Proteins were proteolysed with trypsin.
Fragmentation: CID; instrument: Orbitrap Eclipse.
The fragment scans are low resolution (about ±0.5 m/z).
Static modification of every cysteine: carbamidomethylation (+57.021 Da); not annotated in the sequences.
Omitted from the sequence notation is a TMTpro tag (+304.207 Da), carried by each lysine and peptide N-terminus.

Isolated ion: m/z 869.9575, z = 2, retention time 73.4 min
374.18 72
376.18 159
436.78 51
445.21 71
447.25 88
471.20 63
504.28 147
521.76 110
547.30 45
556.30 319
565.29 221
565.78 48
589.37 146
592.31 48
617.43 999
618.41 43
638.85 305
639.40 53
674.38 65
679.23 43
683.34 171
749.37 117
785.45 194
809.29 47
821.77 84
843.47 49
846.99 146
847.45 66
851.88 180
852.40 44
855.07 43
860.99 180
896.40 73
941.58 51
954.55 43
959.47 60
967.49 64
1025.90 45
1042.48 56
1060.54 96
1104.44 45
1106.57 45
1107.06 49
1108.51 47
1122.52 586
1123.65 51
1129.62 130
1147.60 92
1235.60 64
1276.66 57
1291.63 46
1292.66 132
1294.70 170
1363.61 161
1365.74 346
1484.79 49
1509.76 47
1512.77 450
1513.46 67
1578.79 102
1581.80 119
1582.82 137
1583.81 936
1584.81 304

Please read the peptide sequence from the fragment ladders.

The precursor appears at m/z 869.9575 with charge 2+; its neutral mass is 1737.900 Da.

Beginning at water plus a proton (19.018), read the y ions from the C-terminus:
y ion 374.18: +355.16 = an unread stretch
y ion 445.21: +71.03 = A
y ion 592.31: +147.10 = F
y ion 679.23: +86.92 = S
y ion 954.55: +275.32 = possibly C(+57.02) + D, or F + Q, or M(+15.99) + Q (order not shown)
y ion 1122.52: +167.97 = possibly A + P (order not shown)
y ion 1235.60: +113.08 = L/I
y ion 1292.66: +57.06 = G
y ion 1363.61: +70.95 = A
The gap from the last y ion to the whole peptide (MH+) is 375.30, which corresponds to A with the terminal +304.21

b series from the N-terminal end, starting value H+ (1.007):
b1 376.18: +375.17 = A with the terminal +304.21
b2 447.25: +71.07 = A
b3 504.28: +57.03 = G
b4 617.43: +113.15 = L/I
b6 785.45: +168.02 = possibly A + P (order not shown)
b8 959.47: +174.02 = perhaps S + S
b9 1060.54: +101.07 = T
b10 1147.60: +87.06 = S
b11 1294.70: +147.10 = F
b12 1365.74: +71.04 = A
b13 1512.77: +147.03 = F
b14 1583.81: +71.04 = A
Taking water and the last b ion from MH+ leaves 137.09 = H

The steps fix AAGL[168.02][174.02]TSFAFAH, where a mass stands for residues that they leave open. Read L as L or I.

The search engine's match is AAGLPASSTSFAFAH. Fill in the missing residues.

Gap 168.02 -> PA (168.090)
Gap 174.02 -> SS (174.064)
Peptide mass: 1737.901 Da (calculated).

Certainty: 0.99
Ions assigned:
374.18	y3
376.18	b1
445.21	y4
447.25	b2
504.28	b3
589.37	a4
592.31	y5
617.43	b4
679.23	y6
785.45	b6
860.99	p-H2O++
941.58	b8-H2O
954.55	y9
959.47	b8
1042.48	b9-H2O
1060.54	b9
1104.44	y11-H2O
1122.52	y11
1123.65	y11 M+1
1129.62	b10-H2O
1147.60	b10
1235.60	y12
1276.66	b11-H2O
1292.66	y13
1294.70	b11
1363.61	y14
1365.74	b12
1484.79	a13
1512.77	b13
1583.81	b14
1584.81	b14 M+1